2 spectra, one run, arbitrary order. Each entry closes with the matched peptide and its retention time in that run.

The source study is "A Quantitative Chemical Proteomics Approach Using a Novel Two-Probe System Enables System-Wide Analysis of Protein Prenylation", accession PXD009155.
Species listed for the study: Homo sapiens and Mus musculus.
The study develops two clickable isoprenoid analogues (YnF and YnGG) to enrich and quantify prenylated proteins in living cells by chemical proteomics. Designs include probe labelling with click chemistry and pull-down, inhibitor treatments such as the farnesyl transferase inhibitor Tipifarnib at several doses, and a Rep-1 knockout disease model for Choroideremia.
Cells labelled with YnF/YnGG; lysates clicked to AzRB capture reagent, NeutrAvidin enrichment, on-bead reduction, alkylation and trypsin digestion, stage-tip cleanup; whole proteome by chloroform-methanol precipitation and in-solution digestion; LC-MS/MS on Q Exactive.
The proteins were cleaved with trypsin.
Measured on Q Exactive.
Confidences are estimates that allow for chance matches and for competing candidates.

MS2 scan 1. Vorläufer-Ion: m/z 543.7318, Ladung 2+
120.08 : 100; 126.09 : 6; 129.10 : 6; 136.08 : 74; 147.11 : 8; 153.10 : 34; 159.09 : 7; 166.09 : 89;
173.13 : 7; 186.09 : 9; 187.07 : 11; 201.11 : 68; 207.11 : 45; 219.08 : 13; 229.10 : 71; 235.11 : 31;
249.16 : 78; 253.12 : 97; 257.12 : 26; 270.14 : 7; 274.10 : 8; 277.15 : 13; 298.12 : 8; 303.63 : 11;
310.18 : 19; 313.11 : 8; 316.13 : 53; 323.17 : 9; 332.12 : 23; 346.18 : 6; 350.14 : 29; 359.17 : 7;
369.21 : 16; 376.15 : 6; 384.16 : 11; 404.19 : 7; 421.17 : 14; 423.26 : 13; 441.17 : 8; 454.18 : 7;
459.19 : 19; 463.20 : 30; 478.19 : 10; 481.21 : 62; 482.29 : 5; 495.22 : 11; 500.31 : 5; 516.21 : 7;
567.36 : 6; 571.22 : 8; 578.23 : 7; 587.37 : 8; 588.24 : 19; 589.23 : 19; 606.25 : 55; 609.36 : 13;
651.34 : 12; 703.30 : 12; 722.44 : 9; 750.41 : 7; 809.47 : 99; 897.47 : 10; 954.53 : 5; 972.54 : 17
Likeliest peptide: FSDAGQPMSF (0.99)
Peak identities: y1 (166.09) | a2 (207.11) | b2 (235.11) | y2 (253.12) | int. AGQ (257.12) | int. SDA (274.10) | int. PMS-H2O (298.12) | int. PMS (316.13) | b3-H2O (332.12) | b3 (350.14) | y3 (384.16) | b4 (421.17) | y4-H2O (463.20) | b5 (478.19) | y4 (481.21) | b6-H2O (588.24) | b6 (606.25) | b7 (703.30)
RT: 64.0 min

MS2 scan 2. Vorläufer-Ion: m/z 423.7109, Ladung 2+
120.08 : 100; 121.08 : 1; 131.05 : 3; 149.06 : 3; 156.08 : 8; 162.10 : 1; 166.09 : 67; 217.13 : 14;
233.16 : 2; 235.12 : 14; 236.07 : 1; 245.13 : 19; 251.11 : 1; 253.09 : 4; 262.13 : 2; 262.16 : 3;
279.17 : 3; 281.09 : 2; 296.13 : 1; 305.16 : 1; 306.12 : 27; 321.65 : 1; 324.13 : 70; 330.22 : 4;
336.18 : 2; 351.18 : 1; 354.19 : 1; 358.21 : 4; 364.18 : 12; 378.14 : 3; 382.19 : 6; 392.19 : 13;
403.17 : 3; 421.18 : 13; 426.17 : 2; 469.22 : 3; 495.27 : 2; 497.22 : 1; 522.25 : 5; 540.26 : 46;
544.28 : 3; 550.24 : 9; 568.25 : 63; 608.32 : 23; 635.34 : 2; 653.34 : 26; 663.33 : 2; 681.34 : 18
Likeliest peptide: ADHPFLF (0.90)
Peak identities: y1 (166.09) | int. PF-CO (217.13) | int. HP (235.12) | int. PF (245.13) | int. DH (253.09) | y2 (279.17) | a3 (296.13) | b3-H2O (306.12) | b3 (324.13) | int. PFL (358.21) | int. HPF (382.19) | b4-H2O (403.17) | b4 (421.18) | int. HPFL (495.27) | int. DHPF (497.22) | a5 (540.26) | b5-H2O (550.24) | b5 (568.25) | a6 (653.34) | b6-H2O (663.33) | b6 (681.34)
RT: 64.3 min